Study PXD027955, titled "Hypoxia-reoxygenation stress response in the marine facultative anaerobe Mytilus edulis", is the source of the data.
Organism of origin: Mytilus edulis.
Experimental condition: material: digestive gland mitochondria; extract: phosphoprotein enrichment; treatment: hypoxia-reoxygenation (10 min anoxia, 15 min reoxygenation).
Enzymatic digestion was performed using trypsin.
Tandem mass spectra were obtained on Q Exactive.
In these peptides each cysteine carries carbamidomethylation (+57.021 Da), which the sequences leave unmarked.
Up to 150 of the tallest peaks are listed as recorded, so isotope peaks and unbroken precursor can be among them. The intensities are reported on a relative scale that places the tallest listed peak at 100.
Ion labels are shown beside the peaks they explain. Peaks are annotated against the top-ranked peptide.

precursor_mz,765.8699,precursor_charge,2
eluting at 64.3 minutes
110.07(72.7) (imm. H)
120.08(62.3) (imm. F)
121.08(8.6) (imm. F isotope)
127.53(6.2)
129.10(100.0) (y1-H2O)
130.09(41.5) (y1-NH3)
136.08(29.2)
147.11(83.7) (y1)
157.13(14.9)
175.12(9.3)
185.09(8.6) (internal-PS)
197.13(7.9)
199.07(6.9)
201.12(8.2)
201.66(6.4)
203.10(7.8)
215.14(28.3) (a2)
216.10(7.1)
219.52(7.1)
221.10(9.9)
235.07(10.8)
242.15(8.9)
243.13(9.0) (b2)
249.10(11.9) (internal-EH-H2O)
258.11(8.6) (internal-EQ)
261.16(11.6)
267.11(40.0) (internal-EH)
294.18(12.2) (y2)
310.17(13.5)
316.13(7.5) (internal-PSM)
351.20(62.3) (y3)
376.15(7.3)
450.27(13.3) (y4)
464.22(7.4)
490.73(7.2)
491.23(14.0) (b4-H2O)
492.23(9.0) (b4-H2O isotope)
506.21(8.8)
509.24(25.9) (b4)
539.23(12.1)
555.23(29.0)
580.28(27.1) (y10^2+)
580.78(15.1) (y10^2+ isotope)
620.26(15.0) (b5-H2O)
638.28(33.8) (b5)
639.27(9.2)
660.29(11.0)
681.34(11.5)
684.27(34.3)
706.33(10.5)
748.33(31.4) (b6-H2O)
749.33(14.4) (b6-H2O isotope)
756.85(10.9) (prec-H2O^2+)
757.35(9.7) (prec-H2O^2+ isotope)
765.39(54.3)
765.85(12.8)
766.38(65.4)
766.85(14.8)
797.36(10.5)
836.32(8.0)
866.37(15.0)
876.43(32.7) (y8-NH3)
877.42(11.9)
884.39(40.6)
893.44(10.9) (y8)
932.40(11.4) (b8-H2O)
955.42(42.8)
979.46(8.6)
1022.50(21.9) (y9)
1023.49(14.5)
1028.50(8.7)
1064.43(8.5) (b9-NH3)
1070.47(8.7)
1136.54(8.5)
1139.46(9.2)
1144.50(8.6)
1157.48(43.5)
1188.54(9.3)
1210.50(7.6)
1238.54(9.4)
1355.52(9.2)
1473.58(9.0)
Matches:
* ELEHEQPSMVGFK (near certain, 99%)
Modifications: none; Molecular formula: C67H103N17O22S; Error: +4.5 ppm; Cleavages seen: 8 of 12; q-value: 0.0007; Precursor neutral mass: 1529.725 Da; Order taken from the database: E1-L2, Q6-M9